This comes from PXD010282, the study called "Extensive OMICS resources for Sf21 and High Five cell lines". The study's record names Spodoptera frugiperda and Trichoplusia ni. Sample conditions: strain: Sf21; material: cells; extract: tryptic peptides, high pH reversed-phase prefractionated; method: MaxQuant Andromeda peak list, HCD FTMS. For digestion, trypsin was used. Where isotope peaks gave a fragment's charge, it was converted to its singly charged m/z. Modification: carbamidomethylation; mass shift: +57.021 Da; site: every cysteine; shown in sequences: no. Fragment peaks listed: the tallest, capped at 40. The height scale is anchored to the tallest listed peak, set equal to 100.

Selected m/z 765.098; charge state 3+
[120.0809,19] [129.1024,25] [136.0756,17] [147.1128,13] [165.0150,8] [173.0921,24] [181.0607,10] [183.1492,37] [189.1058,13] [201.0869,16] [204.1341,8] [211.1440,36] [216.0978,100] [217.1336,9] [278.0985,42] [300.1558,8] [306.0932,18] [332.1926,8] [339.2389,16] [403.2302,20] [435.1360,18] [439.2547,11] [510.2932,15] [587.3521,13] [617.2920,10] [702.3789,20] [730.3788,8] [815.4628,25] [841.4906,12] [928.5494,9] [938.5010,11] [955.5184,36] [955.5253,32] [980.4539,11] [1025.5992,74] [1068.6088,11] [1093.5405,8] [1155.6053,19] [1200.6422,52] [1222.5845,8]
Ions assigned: y1 147.1128 | y2 204.1341 | y3 332.1926 | y4 403.2302 | y6 587.3521 | y7 702.3789 | y8 815.4628 | y9 928.5494 | y10 1025.5992 | b2 201.0869 | b10 1155.6053 | y1-H2O 129.1024 | a2 173.0921 | IDA internal 300.1558 | PLK internal 339.2389 | PLID internal 439.2547 | PLIDA internal 510.2932 | PLYEN internal 617.2920 | PLYENI internal 730.3788 | immonium Y 136.0756
Sequence: AEPLKPLYENIPLIDAIAQGK, confident
Modifications: none
Molecular formula: C106H173N25O31
Bonds covered: 11 of 20
Precursor neutral mass: 2292.272 Da
Order not shown by the fragments: A1-E2, P3-N10, A16-I17